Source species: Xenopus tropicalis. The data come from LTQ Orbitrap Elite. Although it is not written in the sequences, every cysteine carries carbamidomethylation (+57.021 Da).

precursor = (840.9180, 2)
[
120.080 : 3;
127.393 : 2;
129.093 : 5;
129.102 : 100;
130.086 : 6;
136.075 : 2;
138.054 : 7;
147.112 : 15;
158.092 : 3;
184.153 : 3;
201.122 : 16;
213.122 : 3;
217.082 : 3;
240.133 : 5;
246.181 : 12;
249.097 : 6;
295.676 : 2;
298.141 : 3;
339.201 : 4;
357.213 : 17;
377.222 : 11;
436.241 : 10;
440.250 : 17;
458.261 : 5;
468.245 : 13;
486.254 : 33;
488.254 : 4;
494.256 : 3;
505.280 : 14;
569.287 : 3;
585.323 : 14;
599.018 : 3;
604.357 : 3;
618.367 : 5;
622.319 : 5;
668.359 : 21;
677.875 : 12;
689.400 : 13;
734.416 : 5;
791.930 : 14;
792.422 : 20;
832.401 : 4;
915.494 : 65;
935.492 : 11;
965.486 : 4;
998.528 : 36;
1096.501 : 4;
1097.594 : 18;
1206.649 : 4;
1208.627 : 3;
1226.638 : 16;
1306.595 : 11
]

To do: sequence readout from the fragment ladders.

The precursor's neutral mass is 1679.821 Da, given m/z 840.9180 and charge 2+.

Series: y; read from: C-terminus; start: water plus a proton (19.018):
y1 147.112: +128.094 = K
y2 246.181: +99.069 = V
y3 377.222: +131.041 = M
y4 505.280: +128.058 = Q
y5 618.367: +113.087 = L/I
y6 689.400: +71.033 = A
y8 915.494: +226.094 = a gap, perhaps E + P
y9 1096.501: +181.007 = T(+79.97)
Mass difference, last y ion to MH+: 584.33 = an open gap

Here is the b series, read from the N-terminus and starting from a proton (1.007):
b ion 357.213: +356.206 = an open gap
b ion 486.254: +129.041 = E
b ion 585.323: +99.069 = V

These singly charged ions give only part of the sequence: {356.206}EVT[+79.9663]{226.094}ALQMVK. I and L are not distinguished.

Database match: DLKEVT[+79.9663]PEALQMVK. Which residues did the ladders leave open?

Gap 356.206 -> DLK (356.206)
Gap 226.094 -> PE (226.095)
Whole peptide: calculated 1679.821 Da, measured 1679.821.

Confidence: confident, 99%
Explained peaks:
* 147.112 = y1
* 246.181 = y2
* 377.222 = y3
* 505.280 = y4
* 618.367 = y5
* 689.400 = y6
* 915.494 = y8
* 1096.501 = y9
* 357.213 = b3
* 486.254 = b4
* 585.323 = b5
* 129.102 = y1-H2O
* 130.086 = y1-NH3
* 488.254 = y4-NH3
* 998.528 = y9-H3PO4
* 1097.594 = y10-H3PO4
* 1226.638 = y11-H3PO4
* 677.875 = y12-H3PO4++
* 734.416 = y13-H3PO4++
* 339.201 = b3-H2O
* 468.245 = b4-H2O
* 668.359 = b6-H3PO4
* 965.486 = b9-H3PO4
* 201.122 = a2
* 458.261 = a4
* 791.930 = prec-H3PO4++
* 832.401 = prec-NH3++
* 298.141 = int. PEA
* 792.422 = prec-H3PO4++ iso1